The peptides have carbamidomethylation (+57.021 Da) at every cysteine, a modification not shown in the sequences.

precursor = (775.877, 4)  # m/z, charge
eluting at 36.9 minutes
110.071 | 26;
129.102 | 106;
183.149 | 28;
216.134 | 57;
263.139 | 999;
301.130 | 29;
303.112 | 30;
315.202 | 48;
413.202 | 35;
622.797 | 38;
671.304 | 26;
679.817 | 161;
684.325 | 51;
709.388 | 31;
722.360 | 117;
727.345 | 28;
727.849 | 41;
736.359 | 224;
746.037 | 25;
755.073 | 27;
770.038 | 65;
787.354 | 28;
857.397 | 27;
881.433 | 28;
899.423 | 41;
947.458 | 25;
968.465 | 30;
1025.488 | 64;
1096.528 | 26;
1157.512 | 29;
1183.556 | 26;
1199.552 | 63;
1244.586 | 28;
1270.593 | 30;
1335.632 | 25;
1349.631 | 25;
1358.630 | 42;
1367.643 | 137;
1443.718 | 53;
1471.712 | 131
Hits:
#1 SKVVGDRENGSDNLPSSAGSGDKPLSDPAPF (0.60)
Observed mass: 3099.479 Da
Peak labels: b2 216.134, y2 263.139, b3 315.202, int PLSD 413.202, b12++ 622.797, b13-NH3++ 671.304, b13++ 679.817, b14-NH3++ 727.849, b14++ 736.359, b12 1244.586, y13-NH3 1270.593, b27++ 1335.632, b13 1358.630, a14 1443.718, b14 1471.712

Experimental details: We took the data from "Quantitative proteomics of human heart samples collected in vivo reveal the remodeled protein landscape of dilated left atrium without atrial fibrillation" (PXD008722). The biological material was derived from Homo sapiens. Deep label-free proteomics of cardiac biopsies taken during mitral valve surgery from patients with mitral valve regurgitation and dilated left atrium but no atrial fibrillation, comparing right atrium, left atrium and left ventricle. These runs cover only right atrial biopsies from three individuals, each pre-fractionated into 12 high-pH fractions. Experimental condition: material: right atrium biopsy; clinical group: mitral valve regurgitation; fraction: 11. Digestion of the proteins employed trypsin. Setup: Q Exactive, HCD.